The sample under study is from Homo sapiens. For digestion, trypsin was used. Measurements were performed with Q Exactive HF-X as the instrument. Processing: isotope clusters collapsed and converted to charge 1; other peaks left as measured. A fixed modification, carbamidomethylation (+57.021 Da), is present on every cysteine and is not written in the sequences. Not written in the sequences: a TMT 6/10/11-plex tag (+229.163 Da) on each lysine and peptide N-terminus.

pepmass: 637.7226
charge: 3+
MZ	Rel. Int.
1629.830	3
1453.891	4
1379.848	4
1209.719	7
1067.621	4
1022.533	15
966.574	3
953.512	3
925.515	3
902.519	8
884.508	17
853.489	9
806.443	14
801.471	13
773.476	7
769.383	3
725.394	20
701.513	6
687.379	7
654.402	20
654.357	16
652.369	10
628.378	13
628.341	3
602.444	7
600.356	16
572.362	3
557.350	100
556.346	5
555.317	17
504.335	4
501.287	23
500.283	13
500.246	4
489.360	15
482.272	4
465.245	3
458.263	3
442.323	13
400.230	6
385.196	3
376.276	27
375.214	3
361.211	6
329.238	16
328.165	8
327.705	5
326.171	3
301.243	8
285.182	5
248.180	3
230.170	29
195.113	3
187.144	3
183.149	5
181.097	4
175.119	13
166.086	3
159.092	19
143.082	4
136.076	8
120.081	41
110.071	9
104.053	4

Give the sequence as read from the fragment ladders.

Precursor record: m/z 637.7226 | charge 3+ | neutral mass 1910.146 Da.

We read the y series from the C-terminus, starting from water plus a proton (19.018):
y1 376.276: +357.258 = K(+229.16)
y2 489.360: +113.084 = L/I
y3 602.444: +113.084 = L/I
y4 701.513: +99.069 = V
y? 1453.891: +752.378 = a gap that this step does not resolve
Spacing between the final y ion and MH+: 457.26 = a gap (could be D + L/I, or E + V, or M + P, or N + N, after taking off the terminal +229.16, in either order)

Here is the b series, read from the N-terminus and starting from a proton (1.007):
b1 361.211: +360.204 = M with the terminal +229.16
b2 458.263: +97.052 = P
b3 555.317: +97.054 = P
b4 652.369: +97.052 = P
b6 806.443: +154.074 = a gap (could be G + P, in either order)
b7 953.512: +147.069 = F

Between the cleavages of b 953.512 and y 701.513, by the precursor mass: 257.14 = a gap (could be A + W, or R + T, in either order)

Putting the steps together: MPPP{154.074}F{257.14}VLLK. This is not a full sequence. Any L could be I.

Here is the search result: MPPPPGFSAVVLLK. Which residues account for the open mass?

- PG: calculated 154.074, observed 154.074
- SAV: calculated 257.138, observed 257.14
Calculated mass 1910.147 Da; observed 1910.146 Da.

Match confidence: almost certain, 99%
Ions assigned: [(120.081, "imm F"), (230.170, "intact tag"), (376.276, "y1"), (555.317, "b3"), (1022.533, "b8-H2O"), (489.360, "y2"), (806.443, "b6"), (652.369, "b4"), (602.444, "y3"), (701.513, "y4"), (361.211, "b1"), (104.053, "imm M"), (1453.891, "y12"), (925.515, "a7"), (458.263, "b2"), (953.512, "b7")]